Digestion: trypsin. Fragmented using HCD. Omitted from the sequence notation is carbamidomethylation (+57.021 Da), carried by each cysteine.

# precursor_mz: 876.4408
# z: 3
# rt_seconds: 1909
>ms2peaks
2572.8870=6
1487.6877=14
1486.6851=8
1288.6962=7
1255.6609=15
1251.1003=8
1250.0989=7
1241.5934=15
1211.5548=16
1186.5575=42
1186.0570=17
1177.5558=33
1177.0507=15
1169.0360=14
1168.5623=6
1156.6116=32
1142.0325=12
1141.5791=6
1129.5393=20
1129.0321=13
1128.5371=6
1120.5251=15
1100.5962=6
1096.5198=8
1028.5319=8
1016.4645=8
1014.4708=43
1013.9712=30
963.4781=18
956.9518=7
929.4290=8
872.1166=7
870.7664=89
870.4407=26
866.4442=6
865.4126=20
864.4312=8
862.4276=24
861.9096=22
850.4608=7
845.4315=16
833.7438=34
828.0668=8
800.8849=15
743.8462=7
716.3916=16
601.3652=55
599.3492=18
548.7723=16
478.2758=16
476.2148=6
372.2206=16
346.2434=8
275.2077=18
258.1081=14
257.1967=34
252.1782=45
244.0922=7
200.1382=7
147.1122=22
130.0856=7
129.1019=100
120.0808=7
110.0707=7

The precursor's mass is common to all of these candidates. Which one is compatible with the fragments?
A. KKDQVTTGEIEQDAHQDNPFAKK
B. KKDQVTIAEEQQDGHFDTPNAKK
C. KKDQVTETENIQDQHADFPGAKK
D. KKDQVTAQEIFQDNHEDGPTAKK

The peptide is KKDQVTAQEIFQDNHEDGPTAKK (D). Totals of matched b and y ions: 12 for A, 11 for B, 11 for C and 21 for D.

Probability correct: 99%
Identified fragments: b2^2 (129.10); parent-NH3^3 (870.77); y6 (601.37); b17^2+i (1014.47); y21^2+i (1186.56); b2 (257.20); y22^3 (833.74); y21-NH3^2 (1177.56); b17^2 (1013.97); parent-H2O^3 (870.44); y1 (147.11); y20^2+2i (1129.54); b5 (599.35); y2 (275.21); y21^2 (1186.06); y10^2 (548.77); y11 (1211.55); y8 (845.43); y7 (716.39); b3 (372.22); y22-NH3^2 (1241.59); b21^2 (1177.05); int QE (258.11); y20^2+i (1129.03); y3 (346.24); y13 (1486.69); b9 (1028.53); b11 (1288.70); y1-NH3 (130.09); int AK (200.14); imm. F (120.08); int DQ (244.09); imm. H (110.07); y13^2 (743.85); y22^2 (1250.10); y20^2 (1128.54)